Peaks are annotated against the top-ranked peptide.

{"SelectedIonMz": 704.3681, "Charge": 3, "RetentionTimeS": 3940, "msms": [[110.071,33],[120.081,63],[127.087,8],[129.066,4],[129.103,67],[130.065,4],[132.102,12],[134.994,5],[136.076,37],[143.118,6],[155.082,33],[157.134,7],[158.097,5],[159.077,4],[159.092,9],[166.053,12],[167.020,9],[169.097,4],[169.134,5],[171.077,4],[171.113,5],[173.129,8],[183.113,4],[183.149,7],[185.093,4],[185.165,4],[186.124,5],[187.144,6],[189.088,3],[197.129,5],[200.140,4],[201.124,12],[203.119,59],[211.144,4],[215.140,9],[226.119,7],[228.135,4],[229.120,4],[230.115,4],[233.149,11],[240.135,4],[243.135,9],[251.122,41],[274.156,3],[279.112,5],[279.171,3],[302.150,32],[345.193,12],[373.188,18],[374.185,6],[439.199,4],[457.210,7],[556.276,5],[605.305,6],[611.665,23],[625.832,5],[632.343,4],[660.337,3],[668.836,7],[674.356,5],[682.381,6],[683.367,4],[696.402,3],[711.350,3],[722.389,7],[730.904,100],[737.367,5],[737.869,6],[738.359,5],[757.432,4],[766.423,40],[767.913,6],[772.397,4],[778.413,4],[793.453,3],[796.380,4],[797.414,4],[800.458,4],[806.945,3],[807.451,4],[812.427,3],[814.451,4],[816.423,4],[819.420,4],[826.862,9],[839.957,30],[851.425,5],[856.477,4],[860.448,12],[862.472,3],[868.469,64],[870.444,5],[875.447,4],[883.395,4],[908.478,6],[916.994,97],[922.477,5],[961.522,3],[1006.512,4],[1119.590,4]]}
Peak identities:
Imm-F 120.081
internal-PG-CO 127.087
y1 132.102
Imm-Y 136.076
internal-PG 155.082
internal-AP 169.097
internal-PL-CO 183.149
internal-LT-CO 187.144
internal-LT-H2O 197.129
internal-PL 211.144
internal-LT 215.140
a2 251.122
internal-PGF 302.150
internal-PGFA 373.188
y17 3+ 611.665
y11 2+ 625.832
y12 2+ 682.381
y13-NH3 2+ 722.389
y13 2+ 730.904
y14 2+ 766.423
y15 2+ 839.957
y16 2+ 868.469
y17-NH3 2+ 908.478
y17 2+ 916.994
y8 922.477
Shortlist:
  FMPGFAPLTARGSQQYRAL 0.99
PTMs: none
Monoisotopic mass: 2110.0782 Da
Mass error: +2.0 ppm
Matched intensity: 56%
Bond coverage: 9 of 18
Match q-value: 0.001
Taxon: Homo sapiens
Order not fixed by the main ion series: F1-M2, T9-R11, G12-A18

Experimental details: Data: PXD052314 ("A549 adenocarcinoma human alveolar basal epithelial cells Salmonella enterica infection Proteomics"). The study's record names Escherichia coli and Homo sapiens. The sample: strain: A549; material: cells. Digestion enzyme: none used. The peptide ions were fragmented by HCD; the mass spectrometer was Orbitrap Exploris 480.